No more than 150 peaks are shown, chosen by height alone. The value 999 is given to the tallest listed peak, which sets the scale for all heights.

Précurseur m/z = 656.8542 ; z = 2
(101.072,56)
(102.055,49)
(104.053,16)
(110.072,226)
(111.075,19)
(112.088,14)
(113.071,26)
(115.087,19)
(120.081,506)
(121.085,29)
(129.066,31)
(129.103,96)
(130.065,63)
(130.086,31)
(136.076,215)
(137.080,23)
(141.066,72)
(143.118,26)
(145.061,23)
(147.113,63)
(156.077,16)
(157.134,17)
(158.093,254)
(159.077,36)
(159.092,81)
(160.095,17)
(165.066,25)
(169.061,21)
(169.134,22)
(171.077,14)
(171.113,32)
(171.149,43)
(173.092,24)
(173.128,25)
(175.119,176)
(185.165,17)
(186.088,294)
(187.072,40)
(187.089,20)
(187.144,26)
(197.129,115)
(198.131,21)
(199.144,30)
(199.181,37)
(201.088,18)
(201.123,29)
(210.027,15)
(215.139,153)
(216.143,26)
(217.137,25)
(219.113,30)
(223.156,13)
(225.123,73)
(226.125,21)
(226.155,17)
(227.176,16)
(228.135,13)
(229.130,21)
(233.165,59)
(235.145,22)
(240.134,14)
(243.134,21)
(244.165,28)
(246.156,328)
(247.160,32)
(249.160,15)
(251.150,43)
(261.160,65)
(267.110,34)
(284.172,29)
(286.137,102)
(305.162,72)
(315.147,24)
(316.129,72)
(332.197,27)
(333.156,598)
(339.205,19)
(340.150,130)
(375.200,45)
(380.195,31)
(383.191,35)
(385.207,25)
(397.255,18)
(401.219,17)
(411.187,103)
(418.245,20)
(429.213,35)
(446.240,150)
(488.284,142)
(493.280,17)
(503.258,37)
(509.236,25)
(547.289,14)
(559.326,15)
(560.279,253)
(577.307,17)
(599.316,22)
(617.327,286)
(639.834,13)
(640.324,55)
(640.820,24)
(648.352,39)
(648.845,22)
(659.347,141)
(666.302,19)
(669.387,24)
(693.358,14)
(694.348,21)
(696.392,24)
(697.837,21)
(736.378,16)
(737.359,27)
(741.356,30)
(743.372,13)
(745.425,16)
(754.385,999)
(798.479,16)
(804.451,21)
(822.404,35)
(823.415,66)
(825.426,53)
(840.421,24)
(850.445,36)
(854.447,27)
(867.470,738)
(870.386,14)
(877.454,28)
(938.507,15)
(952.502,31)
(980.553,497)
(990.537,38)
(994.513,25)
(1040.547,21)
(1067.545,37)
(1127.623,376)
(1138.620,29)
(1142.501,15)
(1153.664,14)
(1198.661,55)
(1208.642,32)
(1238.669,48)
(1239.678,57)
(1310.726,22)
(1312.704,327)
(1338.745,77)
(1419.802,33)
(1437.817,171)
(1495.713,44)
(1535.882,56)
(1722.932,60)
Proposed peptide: NAFLLHELEAR (high, 99%)
PTMs: none | Formula: C59H93N17O17 | Monoisotopic mass: 1311.6935 Da | Share of listed intensity explained: 66% | Cleavages seen: 10 of 10 | Protein match: Uncharacterized protein (Tb09.160.2130, Q38FI0)
Assignments: 754.385 -> y6 | 867.470 -> y7 | 333.156 -> b3 | 120.081 -> imm(F) | 980.553 -> y8 | 1127.623 -> y9 | 246.156 -> y2 | 1312.704 -> precursor | 186.088 -> b2 | 617.327 -> y5 | 158.093 -> a2 | 110.072 -> imm(H) | 175.119 -> y1 | 215.139 -> int EL-CO | 446.240 -> b4 | 488.284 -> y4 | 225.123 -> int EL-H2O | 316.129 -> b3-NH3 | 305.162 -> a3 | 261.160 -> int FL | 233.165 -> int FL-CO | 1198.661 -> y10 | 825.426 -> b7 | 102.055 -> imm(E) | 375.200 -> y3 | 251.150 -> int LH | 1067.545 -> b9 | 199.181 -> int LL-CO | 850.445 -> y7-NH3 | 429.213 -> b4-NH3 | 267.110 -> int HE | 247.160 -> y2 M+1 | 380.195 -> int LHE | 219.113 -> int AF | 121.085 -> imm(F) M+1 | 737.359 -> y6-NH3 | 332.197 -> int AFL | 216.143 -> int EL-CO M+1 | 509.236 -> int HELE | 315.147 -> b3-H2O | 173.092 -> int EA-CO | 599.316 -> y5-H2O | 243.134 -> int EL | 226.125 -> int EL-H2O M+1 | 229.130 -> y2-NH3 | 169.061 -> b2-NH3 | 187.089 -> b2 M+1 | 418.245 -> a4 | 111.075 -> imm(H) M+1 | 201.088 -> int EA | 493.280 -> int LLHE | 227.176 -> int LL | 736.378 -> y6-H2O | 559.326 -> b5 | 938.507 -> b8 | 112.088 -> imm(R-NH3) | 223.156 -> int LH-CO

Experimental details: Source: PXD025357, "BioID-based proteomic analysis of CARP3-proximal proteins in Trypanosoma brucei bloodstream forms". The sample derives from Trypanosoma brucei. Sample details: material: cells; time: bloodstream form. The sample was digested using trypsin. Measurements were performed with Q Exactive as the instrument. Multiply charged fragments may be listed at their singly charged m/z, since the data were charge-deconvoluted.